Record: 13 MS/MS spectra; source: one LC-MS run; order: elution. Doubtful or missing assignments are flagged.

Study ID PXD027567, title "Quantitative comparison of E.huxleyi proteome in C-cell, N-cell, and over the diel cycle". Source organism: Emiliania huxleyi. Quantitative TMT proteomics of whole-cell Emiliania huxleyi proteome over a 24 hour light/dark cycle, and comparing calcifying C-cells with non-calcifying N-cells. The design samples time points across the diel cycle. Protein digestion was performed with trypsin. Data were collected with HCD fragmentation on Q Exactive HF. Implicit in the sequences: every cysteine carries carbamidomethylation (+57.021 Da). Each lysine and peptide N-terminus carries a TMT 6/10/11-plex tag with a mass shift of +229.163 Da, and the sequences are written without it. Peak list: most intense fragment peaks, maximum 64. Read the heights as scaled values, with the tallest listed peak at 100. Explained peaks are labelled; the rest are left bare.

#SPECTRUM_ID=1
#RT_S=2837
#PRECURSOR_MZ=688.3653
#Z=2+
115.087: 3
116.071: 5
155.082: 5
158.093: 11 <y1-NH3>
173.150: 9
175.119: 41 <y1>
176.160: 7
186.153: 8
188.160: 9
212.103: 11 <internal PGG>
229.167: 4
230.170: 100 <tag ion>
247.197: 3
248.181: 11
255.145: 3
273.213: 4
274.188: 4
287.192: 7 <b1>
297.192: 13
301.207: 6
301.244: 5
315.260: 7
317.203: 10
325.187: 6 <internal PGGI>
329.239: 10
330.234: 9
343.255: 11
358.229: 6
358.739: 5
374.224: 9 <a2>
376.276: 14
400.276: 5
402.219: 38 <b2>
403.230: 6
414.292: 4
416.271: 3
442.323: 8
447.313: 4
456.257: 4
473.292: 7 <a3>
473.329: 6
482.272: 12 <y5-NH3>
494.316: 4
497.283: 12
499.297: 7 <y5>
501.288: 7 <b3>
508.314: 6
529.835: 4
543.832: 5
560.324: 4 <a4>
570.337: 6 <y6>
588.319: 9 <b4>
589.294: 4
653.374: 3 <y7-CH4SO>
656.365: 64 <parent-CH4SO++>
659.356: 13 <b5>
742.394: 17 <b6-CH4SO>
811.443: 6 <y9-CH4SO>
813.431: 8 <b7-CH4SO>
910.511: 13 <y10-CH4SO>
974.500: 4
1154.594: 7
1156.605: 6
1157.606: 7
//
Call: GDVSAM[+15.9949]APGGIR
ID confidence: secure, 99%
Could also be: none in contention
Calculated monoisotopic mass: 1374.7128 Da
Precursor mass error: +2.3 ppm
Protein: Serine hydroxymethyltransferase (EMIHUDRAFT_433725, R1DPF5)
Species: Emiliania huxleyi
Precursor neutral mass: 1374.716 Da
Cleavage: one end was not made by the enzyme

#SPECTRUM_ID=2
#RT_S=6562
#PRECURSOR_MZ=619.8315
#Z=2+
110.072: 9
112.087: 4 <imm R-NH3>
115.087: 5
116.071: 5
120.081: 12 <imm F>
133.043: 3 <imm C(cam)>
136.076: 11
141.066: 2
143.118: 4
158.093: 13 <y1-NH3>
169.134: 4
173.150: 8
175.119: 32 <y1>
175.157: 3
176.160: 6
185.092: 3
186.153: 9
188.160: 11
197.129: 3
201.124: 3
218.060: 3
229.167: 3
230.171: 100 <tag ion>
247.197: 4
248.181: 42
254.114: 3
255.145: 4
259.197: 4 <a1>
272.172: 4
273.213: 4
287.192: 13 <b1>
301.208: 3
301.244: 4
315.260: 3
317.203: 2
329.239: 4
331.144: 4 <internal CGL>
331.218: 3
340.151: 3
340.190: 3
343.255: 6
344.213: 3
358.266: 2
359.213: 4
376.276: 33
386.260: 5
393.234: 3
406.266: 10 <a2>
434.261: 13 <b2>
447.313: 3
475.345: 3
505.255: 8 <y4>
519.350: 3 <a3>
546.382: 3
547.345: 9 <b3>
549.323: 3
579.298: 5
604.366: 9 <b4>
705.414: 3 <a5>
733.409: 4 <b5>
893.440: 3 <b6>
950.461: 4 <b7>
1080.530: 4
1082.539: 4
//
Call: GFLGECGLR isolated at M+1
ID confidence: probable, 90%
Could also be: none in contention
Calculated monoisotopic mass: 1236.6488 Da
Precursor neutral mass: 1237.648 Da (M+1 peak)

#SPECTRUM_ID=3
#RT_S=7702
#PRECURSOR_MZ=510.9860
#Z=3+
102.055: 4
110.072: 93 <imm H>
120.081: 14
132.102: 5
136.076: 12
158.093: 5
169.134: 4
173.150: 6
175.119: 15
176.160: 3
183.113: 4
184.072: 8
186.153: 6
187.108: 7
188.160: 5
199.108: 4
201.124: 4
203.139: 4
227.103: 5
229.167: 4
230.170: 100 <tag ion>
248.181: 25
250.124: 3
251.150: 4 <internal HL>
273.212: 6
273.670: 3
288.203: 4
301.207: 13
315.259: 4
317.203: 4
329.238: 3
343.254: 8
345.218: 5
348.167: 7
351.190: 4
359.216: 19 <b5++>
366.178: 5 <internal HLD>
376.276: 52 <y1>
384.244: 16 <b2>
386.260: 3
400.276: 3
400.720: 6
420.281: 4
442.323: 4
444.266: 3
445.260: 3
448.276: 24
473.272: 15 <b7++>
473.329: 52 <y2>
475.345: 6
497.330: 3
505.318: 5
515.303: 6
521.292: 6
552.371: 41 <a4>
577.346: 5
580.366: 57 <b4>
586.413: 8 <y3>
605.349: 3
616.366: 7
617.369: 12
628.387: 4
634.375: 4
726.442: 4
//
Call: PGPVHLDLPK
ID confidence: secure, 99%
Could also be: none in contention
Calculated monoisotopic mass: 1529.9335 Da
Precursor mass error: +1.7 ppm
Precursor neutral mass: 1529.936 Da

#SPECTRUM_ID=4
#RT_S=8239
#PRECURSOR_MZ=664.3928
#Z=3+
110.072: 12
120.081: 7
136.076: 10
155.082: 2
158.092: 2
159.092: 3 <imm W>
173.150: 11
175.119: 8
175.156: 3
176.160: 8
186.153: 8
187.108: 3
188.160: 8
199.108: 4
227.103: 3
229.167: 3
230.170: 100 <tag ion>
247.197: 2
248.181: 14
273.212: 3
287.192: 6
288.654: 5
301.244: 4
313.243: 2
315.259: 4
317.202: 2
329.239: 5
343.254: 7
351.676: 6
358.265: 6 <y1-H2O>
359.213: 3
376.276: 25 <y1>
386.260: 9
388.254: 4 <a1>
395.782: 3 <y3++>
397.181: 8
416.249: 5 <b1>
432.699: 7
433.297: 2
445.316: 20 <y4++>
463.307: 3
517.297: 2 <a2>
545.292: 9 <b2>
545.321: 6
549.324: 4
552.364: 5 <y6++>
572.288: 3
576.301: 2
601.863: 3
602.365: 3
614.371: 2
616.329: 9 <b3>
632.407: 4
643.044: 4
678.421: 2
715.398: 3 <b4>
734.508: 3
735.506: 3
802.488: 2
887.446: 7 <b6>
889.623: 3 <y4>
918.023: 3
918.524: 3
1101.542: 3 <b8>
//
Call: WEAVGDVDVGKK isolated at M+1
ID confidence: secure, 99%
Could also be: none in contention
Calculated monoisotopic mass: 1989.1504 Da
Precursor neutral mass: 1990.157 Da (M+1 peak)

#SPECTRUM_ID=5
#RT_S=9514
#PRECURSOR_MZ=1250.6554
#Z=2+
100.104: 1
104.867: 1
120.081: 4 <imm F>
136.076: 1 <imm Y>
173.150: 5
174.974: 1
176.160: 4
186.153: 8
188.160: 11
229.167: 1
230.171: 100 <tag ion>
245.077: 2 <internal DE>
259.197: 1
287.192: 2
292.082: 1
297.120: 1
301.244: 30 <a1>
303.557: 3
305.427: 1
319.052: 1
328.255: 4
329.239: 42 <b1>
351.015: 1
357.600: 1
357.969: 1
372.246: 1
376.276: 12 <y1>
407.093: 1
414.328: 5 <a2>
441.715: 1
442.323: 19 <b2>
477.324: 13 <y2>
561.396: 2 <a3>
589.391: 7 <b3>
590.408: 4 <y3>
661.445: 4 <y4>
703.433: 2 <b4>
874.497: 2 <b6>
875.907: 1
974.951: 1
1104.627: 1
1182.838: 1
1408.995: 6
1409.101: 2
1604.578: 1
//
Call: VIFNGNNYDEANQEALTK isolated at M+2
ID confidence: secure, 98%
Could also be: none in contention
Calculated monoisotopic mass: 2497.2855 Da
Precursor neutral mass: 2499.296 Da (M+2 peak)

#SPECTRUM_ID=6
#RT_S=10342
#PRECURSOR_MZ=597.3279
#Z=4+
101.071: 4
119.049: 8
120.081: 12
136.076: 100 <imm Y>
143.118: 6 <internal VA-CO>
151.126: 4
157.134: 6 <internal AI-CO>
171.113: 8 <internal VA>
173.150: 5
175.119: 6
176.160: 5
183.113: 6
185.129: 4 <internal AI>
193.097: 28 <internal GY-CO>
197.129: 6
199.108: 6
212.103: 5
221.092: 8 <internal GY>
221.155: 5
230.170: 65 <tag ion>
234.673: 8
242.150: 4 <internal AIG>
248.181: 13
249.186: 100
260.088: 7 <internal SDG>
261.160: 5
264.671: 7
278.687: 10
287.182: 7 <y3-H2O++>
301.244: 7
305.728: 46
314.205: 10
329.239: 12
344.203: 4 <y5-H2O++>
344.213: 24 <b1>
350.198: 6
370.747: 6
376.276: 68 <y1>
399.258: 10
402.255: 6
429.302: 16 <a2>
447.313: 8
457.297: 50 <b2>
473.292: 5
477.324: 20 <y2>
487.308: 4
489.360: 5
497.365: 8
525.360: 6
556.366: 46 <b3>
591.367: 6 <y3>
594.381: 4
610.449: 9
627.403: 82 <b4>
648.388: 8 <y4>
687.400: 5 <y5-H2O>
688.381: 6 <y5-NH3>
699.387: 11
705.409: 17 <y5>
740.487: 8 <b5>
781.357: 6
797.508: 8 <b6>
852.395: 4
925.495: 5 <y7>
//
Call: NIVAIGAGYSDGLGYGGNTK isolated at M+1
ID confidence: secure, 99%
Could also be: none in contention
Calculated monoisotopic mass: 2384.2742 Da
Protein: Glycerol-3-phosphate dehydrogenase [NAD(+)] (EHUX00137_LOCUS27898, A0A7S3WME9)
Species: Emiliania huxleyi
Precursor neutral mass: 2385.282 Da (M+1 peak)

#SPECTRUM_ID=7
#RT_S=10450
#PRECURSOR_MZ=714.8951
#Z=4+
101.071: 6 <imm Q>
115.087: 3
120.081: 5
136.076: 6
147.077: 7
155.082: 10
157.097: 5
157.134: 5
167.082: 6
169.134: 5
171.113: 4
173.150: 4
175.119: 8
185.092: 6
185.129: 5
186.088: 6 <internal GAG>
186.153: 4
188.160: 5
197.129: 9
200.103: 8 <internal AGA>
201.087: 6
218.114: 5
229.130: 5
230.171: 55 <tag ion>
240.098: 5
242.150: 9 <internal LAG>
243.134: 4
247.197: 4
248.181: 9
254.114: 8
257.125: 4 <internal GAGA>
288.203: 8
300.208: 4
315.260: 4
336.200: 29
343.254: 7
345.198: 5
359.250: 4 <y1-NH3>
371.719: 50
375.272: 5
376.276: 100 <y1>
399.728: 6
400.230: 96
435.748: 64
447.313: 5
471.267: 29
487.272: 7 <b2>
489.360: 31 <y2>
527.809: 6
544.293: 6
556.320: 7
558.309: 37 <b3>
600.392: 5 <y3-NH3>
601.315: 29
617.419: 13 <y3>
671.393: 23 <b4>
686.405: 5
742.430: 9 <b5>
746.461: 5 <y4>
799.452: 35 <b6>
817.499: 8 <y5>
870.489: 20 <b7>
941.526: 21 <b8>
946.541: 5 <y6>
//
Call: EQALAGAALGAGAPSSAGSLEAEQLK isolated at M+1
ID confidence: secure, 99%
Could also be: none in contention
Calculated monoisotopic mass: 2854.5442 Da
Protein: SAP domain-containing protein (EMIHUDRAFT_439754, R1FM89)
Species: Emiliania huxleyi
Precursor neutral mass: 2855.551 Da (M+1 peak)

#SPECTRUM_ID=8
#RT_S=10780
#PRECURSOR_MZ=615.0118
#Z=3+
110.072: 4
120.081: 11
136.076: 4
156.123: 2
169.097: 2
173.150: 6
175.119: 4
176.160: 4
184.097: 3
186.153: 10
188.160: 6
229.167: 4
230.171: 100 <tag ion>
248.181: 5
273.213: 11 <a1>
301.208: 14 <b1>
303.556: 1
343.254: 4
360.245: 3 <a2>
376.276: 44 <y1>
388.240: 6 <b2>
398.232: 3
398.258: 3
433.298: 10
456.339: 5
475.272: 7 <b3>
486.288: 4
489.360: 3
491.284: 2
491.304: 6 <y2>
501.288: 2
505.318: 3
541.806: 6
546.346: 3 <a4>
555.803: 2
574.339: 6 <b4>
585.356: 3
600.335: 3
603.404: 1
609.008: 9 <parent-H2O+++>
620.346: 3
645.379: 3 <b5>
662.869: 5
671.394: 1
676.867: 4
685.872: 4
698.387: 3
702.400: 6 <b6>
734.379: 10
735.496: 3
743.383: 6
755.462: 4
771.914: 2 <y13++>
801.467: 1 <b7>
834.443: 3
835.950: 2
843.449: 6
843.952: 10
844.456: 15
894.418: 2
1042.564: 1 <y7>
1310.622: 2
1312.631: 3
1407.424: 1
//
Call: ASSVAGVVSTLEDK + a sodium ion in place of a proton (+21.982 Da) (site open)
ID confidence: probable, 90%
Could also be: none in contention
Protein: ATP synthase subunit alpha, chloroplastic (atpA, Q4G397)
Species: Emiliania huxleyi
Precursor neutral mass: 1842.014 Da

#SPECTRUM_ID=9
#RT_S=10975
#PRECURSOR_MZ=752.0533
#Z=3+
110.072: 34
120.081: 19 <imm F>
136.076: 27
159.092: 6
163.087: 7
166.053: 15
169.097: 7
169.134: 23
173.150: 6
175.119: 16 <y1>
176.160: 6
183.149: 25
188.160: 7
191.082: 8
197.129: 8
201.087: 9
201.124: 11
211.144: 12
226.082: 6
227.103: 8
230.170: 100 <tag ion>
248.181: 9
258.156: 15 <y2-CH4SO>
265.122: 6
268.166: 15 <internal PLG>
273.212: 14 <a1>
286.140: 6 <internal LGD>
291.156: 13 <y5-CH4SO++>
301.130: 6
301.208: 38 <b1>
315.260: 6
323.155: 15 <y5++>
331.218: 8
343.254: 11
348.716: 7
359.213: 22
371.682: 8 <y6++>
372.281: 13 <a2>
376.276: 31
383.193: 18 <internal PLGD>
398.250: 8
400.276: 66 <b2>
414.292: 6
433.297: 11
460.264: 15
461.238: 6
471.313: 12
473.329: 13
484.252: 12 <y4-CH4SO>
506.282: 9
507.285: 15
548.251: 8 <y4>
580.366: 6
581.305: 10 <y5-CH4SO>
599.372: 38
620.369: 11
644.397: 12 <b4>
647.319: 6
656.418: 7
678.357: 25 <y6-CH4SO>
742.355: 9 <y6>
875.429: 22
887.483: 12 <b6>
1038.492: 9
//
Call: AVPFNEPLGDLEPPPEM[+15.9949]R isolated at M+1
ID confidence: favoured, 70%
Could also be: none in contention
Precursor neutral mass: 2253.138 Da (M+1 peak)

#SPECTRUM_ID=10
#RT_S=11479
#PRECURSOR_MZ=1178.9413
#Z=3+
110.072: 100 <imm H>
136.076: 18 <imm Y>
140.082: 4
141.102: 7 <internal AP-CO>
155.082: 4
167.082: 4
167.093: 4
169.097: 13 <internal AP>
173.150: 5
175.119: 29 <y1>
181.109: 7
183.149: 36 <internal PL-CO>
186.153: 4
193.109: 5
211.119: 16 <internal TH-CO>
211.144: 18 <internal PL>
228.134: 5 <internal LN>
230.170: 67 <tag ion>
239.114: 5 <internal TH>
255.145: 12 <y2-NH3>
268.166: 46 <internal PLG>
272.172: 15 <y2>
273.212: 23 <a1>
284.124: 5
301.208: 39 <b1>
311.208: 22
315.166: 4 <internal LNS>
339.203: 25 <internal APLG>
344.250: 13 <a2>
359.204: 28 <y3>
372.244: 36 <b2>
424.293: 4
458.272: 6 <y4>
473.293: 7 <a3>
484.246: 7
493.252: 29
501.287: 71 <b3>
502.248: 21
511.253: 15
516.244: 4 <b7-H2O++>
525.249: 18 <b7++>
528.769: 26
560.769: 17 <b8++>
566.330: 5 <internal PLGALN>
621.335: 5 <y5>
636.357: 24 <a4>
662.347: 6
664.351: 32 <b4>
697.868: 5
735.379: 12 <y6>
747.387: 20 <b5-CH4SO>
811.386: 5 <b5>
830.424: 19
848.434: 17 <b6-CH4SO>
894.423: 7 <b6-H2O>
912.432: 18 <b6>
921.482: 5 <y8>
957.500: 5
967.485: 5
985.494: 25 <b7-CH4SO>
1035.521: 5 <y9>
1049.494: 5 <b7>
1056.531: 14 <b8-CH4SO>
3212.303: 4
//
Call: AAEYM[+15.9949]THAPLGALNSVGGVATEINSVNYVSPR isolated at M+1
ID confidence: secure, 98%
Could also be: none in contention
Calculated monoisotopic mass: 3532.7823 Da
Protein: Photosystem II CP43 reaction center protein (psbC, Q4G396)
Species: Emiliania huxleyi
Precursor neutral mass: 3533.802 Da (M+1 peak)

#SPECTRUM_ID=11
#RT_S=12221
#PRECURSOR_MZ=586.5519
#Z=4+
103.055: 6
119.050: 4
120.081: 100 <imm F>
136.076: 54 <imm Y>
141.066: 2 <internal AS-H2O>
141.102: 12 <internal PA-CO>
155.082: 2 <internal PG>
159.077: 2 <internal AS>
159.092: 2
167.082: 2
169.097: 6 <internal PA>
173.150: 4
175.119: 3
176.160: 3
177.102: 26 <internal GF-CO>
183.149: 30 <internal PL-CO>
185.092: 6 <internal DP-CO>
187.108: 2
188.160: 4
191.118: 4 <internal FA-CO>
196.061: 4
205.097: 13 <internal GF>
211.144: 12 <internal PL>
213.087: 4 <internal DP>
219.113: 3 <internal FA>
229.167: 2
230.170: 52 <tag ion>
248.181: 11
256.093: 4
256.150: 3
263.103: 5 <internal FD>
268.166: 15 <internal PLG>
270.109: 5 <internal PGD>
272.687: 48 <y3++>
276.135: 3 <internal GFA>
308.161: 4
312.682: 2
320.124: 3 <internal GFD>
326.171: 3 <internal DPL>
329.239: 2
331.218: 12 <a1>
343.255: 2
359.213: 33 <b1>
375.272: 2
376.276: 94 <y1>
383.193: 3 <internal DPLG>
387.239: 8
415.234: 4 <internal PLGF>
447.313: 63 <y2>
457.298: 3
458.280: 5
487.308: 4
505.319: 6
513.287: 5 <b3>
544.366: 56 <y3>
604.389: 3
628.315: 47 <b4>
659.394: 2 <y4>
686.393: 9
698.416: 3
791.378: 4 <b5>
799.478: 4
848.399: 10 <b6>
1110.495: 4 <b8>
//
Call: EPGDYGFDPLGFASDPAK isolated at M+2
ID confidence: secure, 99%
Could also be: none in contention
Calculated monoisotopic mass: 2340.1680 Da
Precursor neutral mass: 2342.178 Da (M+2 peak)

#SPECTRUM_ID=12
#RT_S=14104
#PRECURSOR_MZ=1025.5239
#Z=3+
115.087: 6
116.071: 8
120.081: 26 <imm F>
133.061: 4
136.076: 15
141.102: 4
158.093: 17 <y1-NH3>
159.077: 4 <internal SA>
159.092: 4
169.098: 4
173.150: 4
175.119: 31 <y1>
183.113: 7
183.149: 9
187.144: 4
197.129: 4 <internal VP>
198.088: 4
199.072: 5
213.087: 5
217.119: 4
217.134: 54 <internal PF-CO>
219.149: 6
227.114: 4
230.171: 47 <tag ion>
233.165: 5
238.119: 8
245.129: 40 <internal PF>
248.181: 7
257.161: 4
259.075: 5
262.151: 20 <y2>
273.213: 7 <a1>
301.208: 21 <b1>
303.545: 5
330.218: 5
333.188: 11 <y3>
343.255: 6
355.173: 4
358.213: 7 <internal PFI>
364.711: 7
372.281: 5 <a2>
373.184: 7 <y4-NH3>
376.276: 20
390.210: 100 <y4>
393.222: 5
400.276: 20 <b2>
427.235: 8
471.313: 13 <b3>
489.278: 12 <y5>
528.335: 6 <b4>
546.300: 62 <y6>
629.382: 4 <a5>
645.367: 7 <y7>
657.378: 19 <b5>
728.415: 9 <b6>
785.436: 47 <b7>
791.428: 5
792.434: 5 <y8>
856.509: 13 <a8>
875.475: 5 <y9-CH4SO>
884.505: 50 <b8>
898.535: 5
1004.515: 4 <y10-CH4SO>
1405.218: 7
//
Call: AVAGEAGVPFISASGSEFVEM[+15.9949]FVGVGASR isolated at M+1
ID confidence: secure, 98%
Could also be: none in contention
Calculated monoisotopic mass: 3072.5429 Da
Precursor neutral mass: 3073.550 Da (M+1 peak)

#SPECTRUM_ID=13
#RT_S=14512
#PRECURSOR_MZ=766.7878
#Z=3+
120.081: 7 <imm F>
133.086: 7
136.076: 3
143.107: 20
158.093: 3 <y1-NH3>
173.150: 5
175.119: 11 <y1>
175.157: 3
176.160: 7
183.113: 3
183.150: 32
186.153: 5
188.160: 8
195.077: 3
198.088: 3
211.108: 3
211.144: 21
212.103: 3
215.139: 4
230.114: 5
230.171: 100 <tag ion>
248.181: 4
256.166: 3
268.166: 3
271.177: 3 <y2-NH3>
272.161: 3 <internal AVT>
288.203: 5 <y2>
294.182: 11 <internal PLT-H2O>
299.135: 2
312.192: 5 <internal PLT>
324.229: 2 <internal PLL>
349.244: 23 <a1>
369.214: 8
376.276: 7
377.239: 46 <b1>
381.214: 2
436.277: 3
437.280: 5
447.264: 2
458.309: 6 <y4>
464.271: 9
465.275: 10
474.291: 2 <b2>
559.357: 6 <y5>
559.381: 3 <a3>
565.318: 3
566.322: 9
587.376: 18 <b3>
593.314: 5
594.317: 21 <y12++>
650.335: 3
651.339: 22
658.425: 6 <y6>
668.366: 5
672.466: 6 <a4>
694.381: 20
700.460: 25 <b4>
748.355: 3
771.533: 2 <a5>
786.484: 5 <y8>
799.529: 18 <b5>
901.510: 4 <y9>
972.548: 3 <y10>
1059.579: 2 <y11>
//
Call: FPLLVPLTQSADGAVTGLLR isolated at M+1
ID confidence: secure, 99%
Could also be: none in contention
Calculated monoisotopic mass: 2296.3358 Da
Precursor neutral mass: 2297.342 Da (M+1 peak)